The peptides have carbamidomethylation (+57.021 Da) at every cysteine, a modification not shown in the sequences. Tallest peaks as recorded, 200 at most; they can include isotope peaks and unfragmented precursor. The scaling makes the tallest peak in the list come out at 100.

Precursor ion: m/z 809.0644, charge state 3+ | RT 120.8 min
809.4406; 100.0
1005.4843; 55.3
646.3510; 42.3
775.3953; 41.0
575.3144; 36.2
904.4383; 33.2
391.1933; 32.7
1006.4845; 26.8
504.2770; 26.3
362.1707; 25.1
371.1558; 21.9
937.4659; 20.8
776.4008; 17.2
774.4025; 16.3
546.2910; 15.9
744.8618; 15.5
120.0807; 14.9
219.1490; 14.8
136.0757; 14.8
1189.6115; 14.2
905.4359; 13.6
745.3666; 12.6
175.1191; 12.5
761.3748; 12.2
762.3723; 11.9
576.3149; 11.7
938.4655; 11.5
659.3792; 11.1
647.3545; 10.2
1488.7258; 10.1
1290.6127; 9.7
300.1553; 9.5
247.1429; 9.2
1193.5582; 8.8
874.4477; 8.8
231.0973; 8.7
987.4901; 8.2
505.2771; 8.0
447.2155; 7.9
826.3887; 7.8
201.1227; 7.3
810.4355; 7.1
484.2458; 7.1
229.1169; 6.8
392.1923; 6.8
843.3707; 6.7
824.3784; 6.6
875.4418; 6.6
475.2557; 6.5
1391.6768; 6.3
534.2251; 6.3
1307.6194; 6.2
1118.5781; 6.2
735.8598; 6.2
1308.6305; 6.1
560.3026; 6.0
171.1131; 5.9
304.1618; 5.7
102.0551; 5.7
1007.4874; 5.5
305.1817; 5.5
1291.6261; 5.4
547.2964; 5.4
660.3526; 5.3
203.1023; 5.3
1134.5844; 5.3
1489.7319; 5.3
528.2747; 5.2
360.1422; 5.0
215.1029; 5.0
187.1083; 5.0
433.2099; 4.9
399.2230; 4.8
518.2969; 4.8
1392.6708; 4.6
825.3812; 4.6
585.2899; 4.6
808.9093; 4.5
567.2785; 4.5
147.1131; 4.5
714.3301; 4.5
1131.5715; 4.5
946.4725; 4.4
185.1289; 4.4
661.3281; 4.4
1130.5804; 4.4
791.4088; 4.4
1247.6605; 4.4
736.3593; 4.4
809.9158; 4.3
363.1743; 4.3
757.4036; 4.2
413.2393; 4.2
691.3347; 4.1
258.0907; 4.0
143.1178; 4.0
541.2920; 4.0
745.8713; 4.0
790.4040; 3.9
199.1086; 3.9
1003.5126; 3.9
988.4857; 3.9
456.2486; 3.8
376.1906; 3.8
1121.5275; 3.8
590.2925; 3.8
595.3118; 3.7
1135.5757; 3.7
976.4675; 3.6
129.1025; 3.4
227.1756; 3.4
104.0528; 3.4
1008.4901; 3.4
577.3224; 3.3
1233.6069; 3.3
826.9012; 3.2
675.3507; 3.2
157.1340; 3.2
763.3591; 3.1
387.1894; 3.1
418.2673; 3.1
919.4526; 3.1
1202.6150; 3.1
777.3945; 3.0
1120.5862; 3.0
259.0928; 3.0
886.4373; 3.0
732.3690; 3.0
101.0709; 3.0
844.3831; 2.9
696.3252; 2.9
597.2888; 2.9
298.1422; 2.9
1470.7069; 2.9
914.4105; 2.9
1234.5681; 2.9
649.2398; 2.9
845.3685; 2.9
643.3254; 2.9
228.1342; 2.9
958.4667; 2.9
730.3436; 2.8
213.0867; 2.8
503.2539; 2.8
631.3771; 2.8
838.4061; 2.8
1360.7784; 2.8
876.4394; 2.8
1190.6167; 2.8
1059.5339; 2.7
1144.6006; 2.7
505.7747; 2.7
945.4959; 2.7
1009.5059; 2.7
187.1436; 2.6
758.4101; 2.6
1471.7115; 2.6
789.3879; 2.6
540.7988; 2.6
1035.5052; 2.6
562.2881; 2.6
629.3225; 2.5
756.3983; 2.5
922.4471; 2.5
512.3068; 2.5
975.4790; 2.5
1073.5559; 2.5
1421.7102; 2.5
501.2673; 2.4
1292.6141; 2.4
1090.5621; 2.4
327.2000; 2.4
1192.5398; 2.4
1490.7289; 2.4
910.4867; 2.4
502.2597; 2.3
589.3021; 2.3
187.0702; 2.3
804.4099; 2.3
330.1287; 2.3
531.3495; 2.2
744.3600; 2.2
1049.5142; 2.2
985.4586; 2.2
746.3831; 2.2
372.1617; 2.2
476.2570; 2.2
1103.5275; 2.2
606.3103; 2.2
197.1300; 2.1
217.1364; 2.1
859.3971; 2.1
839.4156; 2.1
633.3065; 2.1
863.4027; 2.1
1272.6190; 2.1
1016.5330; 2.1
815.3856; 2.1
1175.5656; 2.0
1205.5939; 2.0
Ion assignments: 175.1191 y1 +R; 304.1618 y2 +E; 391.1933 y3 +S; 504.2770 y4 +L; 575.3144 y5 +A; 646.3510 y6 +A; 775.3953 y7 +E; 904.4383 y8 +E; 1005.4843 y9 +T; 1118.5781 y10 +I; 1233.6069 y11 +D; 1290.6127 y12 +G; 1391.6768 y13 +T; 1488.7258 y14 +P; 744.8618 y14++; 826.3887 y15++ +Y; 247.1429 b2 +VF; 362.1707 b3 +D; 475.2557 b4 +L; 546.2910 b5 +A; 659.3792 b6 +L; 774.4025 b7 +D; 937.4659 b8 +Y; 1307.6194 b12; 629.3225 y6-NH3; 1272.6190 y12-H2O; 1470.7069 y14-H2O; 735.8598 y14-H2O++; 528.2747 b5-H2O; 756.3983 b7-H2O; 919.4526 b8-H2O; 219.1490 a2; 518.2969 a5; 631.3771 a6; 157.1340 internal-LA-CO; 171.1131 internal-PT-CO; 185.1289 internal-LA; 199.1086 internal-PT; 201.1227 internal-LS; 203.1023 internal-TE-CO; 213.0867 internal-TE-H2O; 229.1169 internal-DL; 231.0973 internal-TE; 259.0928 internal-EE; 300.1553 internal-DLA; 330.1287 internal-EEA; 360.1422 internal-TEE; 371.1558 internal-PTGD; 387.1894 internal-TGDI; 413.2393 internal-DLAL; 585.2899 internal-PTGDIT; 102.0551 immonium E; 120.0807 immonium F; 136.0757 immonium Y; 363.1743 b3 13C; 372.1617 internal-PTGD 13C; 476.2570 b4 13C; 505.2771 y4 13C; 547.2964 b5 13C; 576.3149 y5 13C; 577.3224 y5 13C2; 647.3545 y6 13C; 736.3593 y14-H2O++ 13C; 745.3666 y14++ 13C; 745.8713 y14++ 13C2; 776.4008 y7 13C; 905.4359 y8 13C; 938.4655 b8 13C; 1006.4845 y9 13C; 1007.4874 y9 13C2; 1008.4901 y9 13C3; 1291.6261 y12 13C; 1308.6305 b12 13C; 1392.6708 y13 13C; 1471.7115 y14-H2O 13C; 1489.7319 y14 13C; 1490.7289 y14 13C2
Call: VFDLALDYPTGDITEEAALSER (0.99)
Molecular formula: C107H165N25O39
Theoretical neutral mass: 2424.1697 Da
Precursor mass error: +0.7 ppm
Residues the ladder does not order: V1-F2

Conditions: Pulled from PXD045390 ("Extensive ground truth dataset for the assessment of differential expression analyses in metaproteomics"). Protein cleavage by trypsin. Spectra were recorded on Orbitrap Exploris 480 using HCD fragmentation.